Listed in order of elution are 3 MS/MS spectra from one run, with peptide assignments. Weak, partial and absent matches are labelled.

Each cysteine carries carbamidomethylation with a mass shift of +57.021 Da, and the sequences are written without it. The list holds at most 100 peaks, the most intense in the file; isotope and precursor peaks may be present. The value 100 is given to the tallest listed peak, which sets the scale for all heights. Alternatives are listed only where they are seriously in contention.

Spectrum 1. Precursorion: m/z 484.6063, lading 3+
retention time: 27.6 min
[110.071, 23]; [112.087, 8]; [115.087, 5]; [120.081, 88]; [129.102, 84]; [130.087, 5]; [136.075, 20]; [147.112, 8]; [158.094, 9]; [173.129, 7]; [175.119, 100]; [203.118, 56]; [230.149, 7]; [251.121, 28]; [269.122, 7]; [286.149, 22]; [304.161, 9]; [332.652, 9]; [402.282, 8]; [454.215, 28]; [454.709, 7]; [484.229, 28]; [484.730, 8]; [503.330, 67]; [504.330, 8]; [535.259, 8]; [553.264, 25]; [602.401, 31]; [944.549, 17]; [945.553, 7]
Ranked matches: none found

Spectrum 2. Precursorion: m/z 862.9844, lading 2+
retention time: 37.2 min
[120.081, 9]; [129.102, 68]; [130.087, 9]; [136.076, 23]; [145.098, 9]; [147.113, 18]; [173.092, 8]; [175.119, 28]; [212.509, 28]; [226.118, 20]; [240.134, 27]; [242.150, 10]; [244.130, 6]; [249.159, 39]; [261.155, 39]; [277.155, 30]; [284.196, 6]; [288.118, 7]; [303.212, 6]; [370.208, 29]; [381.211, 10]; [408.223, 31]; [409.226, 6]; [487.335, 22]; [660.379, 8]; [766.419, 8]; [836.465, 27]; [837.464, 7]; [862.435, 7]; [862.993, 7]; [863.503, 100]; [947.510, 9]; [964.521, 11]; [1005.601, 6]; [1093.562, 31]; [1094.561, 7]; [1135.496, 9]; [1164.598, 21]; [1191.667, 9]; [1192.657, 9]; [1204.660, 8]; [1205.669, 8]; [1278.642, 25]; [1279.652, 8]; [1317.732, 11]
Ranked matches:
#1 LYEKGEKVTGVIFNK - firm
Assignments: imm. F 120.08; y1-H2O 129.10; y1-NH3 130.09; imm. Y 136.08; y1 147.11; y2-NH3 244.13; a2 249.16; y2 261.16; b2 277.16; y7-NH3 2+ 381.21; y3 408.22; y3 isotope 409.23; y12 2+ 660.38; b8 947.51; y9 1005.60; y11 1191.67; b11 1204.66; b11 isotope 1205.67; b12 1317.73
Probably mixed in: TADSANAEQAYDALKR, charge 2, m/z 862.42; its peaks: b2 173.09; y1 175.12; b3 288.12; y2 303.21; y4 487.34; y8 964.52; y9 1093.56; y10 1164.60; y11 1278.64

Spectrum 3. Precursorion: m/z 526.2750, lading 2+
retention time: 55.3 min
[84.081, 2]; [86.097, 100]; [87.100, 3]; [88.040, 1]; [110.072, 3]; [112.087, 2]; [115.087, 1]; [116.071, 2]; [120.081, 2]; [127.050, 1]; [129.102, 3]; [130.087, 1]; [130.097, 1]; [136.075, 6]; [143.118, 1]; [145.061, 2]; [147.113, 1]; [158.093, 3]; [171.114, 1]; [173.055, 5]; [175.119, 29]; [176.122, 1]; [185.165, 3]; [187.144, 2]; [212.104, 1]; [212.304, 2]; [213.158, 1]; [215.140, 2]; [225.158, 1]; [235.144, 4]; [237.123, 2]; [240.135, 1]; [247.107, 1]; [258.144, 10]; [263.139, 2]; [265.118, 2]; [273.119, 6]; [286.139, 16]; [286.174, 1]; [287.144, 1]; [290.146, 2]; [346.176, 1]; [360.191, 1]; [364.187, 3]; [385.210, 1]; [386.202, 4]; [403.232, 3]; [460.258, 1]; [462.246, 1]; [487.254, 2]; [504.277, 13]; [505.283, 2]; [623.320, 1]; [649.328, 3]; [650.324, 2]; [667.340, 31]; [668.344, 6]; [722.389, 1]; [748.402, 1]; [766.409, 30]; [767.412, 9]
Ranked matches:
#1 SAVDYLLDR - tentative
Assignments: imm. L/I 86.10; imm. L/I isotope 87.10; imm. D 88.04; imm. R-NH3 112.09; imm. Y 136.08; int AV-CO 143.12; y1-NH3 158.09; int AV 171.11; y1 175.12; y1 isotope 176.12; b3-H2O 240.14; b3 258.14; y2-NH3 273.12; int AVD 286.14; int AVD isotope 287.14; y2 290.15; y3-NH3 386.20; y3 403.23; b6 649.33

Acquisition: The sample comes from Hyphomicrobium sp. MC8b. The sample: strain: MC8b; material: cells; medium: mineral minimal medium; time: exponential phase; genome: PRJEB40967. Digestion of the proteins employed trypsin. Instrument of acquisition: Q Exactive HF.